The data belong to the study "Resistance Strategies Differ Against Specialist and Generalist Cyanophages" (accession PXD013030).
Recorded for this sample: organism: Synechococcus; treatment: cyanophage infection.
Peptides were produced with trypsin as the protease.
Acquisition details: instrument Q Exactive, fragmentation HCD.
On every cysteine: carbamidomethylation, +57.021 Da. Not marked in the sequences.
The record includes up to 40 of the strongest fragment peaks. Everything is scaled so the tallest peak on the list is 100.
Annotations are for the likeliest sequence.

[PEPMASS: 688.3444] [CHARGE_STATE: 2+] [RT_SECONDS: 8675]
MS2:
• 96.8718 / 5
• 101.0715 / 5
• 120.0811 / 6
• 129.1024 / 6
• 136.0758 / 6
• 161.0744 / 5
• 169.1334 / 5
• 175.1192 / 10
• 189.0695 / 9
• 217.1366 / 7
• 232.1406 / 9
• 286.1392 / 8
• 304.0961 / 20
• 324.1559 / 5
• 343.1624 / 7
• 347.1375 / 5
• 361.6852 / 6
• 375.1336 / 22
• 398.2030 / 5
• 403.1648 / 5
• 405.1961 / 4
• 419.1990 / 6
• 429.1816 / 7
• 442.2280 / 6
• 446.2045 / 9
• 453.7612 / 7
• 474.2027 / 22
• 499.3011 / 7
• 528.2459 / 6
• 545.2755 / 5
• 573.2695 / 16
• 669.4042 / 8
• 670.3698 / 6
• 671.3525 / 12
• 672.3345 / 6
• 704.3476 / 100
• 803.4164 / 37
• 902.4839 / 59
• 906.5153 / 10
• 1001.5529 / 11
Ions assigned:
175.1192 y1 +R
704.3476 y7
803.4164 y8 +V
902.4839 y9 +V
1001.5529 y10 +V
189.0695 b2 +GM
304.0961 b3 +D
375.1336 b4 +A
474.2027 b5 +V
573.2695 b6 +V
672.3345 b7 +V
161.0744 a2
347.1375 a4
446.2045 a5
545.2755 a6
286.1392 DAV internal
120.0811 immonium F
Possible peptides:
* GMDAVVVPGGFGNR [99%]
Formula: C59H94N18O18S
Precursor mass error: +2.1 ppm
Share of listed intensity explained: 70%
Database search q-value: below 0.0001
Order not shown by the fragments: G1-M2, P8-N13